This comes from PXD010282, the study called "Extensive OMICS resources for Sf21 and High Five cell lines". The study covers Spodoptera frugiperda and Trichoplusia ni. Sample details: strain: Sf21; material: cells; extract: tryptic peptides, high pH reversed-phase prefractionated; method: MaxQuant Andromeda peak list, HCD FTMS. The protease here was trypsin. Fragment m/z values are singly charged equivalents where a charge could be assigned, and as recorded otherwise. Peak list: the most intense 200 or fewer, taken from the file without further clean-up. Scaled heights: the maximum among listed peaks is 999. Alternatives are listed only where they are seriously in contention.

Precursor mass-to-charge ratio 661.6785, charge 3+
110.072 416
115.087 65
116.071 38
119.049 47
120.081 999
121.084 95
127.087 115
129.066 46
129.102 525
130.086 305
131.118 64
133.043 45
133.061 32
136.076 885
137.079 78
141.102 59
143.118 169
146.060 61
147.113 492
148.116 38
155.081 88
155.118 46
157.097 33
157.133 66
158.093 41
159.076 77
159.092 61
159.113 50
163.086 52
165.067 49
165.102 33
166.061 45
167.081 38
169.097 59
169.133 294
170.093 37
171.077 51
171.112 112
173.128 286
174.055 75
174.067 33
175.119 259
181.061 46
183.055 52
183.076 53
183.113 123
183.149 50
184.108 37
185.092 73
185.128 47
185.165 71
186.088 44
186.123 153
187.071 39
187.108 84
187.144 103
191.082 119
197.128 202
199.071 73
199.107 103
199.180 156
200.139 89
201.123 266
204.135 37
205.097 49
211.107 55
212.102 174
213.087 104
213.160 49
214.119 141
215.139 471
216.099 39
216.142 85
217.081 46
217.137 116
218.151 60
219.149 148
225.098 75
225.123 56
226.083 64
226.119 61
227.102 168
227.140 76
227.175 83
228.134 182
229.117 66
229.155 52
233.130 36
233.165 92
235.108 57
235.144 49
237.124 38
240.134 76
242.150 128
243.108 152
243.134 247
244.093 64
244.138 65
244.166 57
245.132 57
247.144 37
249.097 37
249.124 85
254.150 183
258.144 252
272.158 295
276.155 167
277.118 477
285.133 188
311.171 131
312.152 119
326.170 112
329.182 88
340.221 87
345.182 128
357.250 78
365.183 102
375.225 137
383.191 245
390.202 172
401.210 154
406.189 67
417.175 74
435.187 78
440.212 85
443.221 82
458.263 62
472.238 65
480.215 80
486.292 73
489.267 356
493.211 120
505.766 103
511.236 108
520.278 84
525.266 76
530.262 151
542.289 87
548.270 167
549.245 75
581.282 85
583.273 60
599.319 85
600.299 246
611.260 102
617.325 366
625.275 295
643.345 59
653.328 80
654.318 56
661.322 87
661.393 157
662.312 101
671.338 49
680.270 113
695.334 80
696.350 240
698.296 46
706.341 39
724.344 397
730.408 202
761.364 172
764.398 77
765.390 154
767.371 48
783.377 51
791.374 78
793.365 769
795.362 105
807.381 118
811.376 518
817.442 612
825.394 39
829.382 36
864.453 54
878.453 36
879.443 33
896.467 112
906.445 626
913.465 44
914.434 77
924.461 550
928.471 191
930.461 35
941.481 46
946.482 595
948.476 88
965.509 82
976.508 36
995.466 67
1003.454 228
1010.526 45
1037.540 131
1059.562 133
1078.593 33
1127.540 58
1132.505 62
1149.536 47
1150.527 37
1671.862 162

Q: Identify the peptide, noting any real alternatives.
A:
1. IMEHNVSLIESLQNVEK	confident

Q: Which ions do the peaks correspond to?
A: 793.365 -> b7-H2O, 906.445 -> b8-H2O, 817.442 -> y7, 946.482 -> y8, 924.461 -> b8, 129.102 -> y1-H2O, 811.376 -> b7, 147.113 -> y1, 110.072 -> imm(H), 724.344 -> b6, 617.325 -> y5, 489.267 -> y4, 130.086 -> y1-NH3, 625.275 -> b5, 258.144 -> y2-H2O, 600.299 -> y5-NH3, 696.350 -> a6, 730.408 -> y6, 928.471 -> y8-H2O, 276.155 -> y2, 375.225 -> y3, 1059.562 -> y9, 1037.540 -> b9, 311.171 -> int. SLQ-H2O, 217.137 -> a2, 896.467 -> a8, 511.236 -> b4, 329.182 -> int. SLQ, 599.319 -> y5-H2O, 443.221 -> int. SLQN, 406.189 -> b7 2+, 472.238 -> y4-NH3, 245.132 -> b2, 783.377 -> a7, 706.341 -> b6-H2O, 148.116 -> y1 13C

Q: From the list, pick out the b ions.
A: b2, b4, b5, b6, b7, b8 and b9.